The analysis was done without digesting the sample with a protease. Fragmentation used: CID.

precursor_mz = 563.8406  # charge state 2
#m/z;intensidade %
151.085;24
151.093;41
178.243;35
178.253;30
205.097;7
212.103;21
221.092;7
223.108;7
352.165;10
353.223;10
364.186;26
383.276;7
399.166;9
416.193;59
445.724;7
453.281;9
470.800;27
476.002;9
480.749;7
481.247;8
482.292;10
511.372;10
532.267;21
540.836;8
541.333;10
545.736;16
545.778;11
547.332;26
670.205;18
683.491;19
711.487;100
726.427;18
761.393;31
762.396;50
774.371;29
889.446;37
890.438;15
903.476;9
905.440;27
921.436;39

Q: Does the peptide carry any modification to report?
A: Negative.

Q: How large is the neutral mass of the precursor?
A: First m/z − 1.00728, then × 2: 1125.667 Da.

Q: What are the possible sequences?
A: RLLKSLPNW
Reliability: very high

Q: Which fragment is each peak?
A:
y1	205.097
y3	416.193
b3	383.276
b4	511.372
b6	711.487
y3-NH3	399.166
b8-NH3++	453.281
a6	683.491

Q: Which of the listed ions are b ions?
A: b3, b4 and b6.

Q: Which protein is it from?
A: Exocyst complex component 4 (EXOC4, Q96A65), residues 647 to 655.

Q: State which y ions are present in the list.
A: y1 and y3.

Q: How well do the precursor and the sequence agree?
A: Taking 563.8402 as the calculated m/z, the error equals +0.7 ppm.